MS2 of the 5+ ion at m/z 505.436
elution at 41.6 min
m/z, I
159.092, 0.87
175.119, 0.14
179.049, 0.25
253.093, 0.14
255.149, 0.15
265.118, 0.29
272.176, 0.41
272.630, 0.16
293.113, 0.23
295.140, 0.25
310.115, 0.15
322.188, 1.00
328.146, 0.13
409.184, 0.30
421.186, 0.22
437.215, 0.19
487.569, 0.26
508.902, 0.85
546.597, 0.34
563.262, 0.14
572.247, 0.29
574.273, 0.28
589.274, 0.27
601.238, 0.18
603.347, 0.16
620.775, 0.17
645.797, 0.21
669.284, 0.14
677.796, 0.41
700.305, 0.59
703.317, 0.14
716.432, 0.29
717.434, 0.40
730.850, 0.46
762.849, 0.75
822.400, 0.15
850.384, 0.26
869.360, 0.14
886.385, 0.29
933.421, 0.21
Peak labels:
175.119,y1 +R
322.188,y2 +F
437.215,y3 +D
574.273,y4 +H
703.317,y5 +E
850.384,y6 +F
563.262,y8(2+) +KM(+15.99)
620.775,y9(2+) +D
677.796,y10(2+) +N
762.849,y12(2+) +GL
508.902,y12(3+)
546.597,y13(3+) +I
409.184,b4
572.247,b5 +Y
700.305,b6 +Q
886.385,b7 +W
933.421,y7-CH4SO
645.797,y10-CH4SO(2+)
669.284,y10-NH3(2+)
730.850,y12-CH4SO(2+)
869.360,b7-NH3
253.093,int HD
310.115,int GHD
159.092,imm. W
Suggested sequence: VGHDYQWIGLNDKM(+15.99)FEHDFR (high)
Modified residues: oxidation on M14; Formula: C114H159N31O33S; Theoretical neutral mass: 2522.1437 Da; Bonds covered: 14 of 19; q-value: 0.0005; Protein: Versican core protein (VCAN, P13611); Residues: 3219-3238; Species: Homo sapiens; Observed mass: 2522.144 Da; Stretches of unproven order: V1-D4, G9-L10, K13-M14

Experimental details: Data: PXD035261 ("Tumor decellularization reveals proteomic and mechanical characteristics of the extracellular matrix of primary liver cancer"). Source species: Homo sapiens. Cleaved with trypsin. The spectra come from Orbitrap Fusion Lumos, and fragmentation was by HCD.